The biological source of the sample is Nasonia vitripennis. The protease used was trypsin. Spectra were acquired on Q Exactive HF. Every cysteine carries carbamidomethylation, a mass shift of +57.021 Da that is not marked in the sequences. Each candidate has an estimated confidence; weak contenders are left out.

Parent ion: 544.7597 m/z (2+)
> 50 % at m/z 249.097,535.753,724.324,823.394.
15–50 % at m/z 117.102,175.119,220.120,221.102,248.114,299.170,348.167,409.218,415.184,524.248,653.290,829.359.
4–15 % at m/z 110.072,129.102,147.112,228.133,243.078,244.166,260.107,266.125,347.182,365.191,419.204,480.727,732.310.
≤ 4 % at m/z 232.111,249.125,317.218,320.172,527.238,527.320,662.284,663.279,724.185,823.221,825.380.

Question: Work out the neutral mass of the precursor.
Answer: Taking the proton mass 1.00728 off the m/z and then multiplying by 2 gives 1087.505 Da.

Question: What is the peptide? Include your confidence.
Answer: QHVAEDYAR
Confidence in the match: firm

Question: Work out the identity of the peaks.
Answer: 110.072: H immonium; 175.119: y1; 248.114: b2-H2O; 249.097: b2-NH3; 266.125: b2; 347.182: b3-H2O; 348.167: b3-NH3; 365.191: b3; 409.218: y3; 415.184: internal-VAED; 419.204: b4-NH3; 480.727: y8 2+; 524.248: y4; 535.753: p-H2O 2+; 653.290: y5; 662.284: b6-H2O; 663.279: b6-NH3; 724.324: y6; 823.394: y7

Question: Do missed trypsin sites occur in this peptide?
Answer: Zero missed sites.

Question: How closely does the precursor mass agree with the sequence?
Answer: By calculation the m/z is 544.7596, which means an error of +0.2 ppm.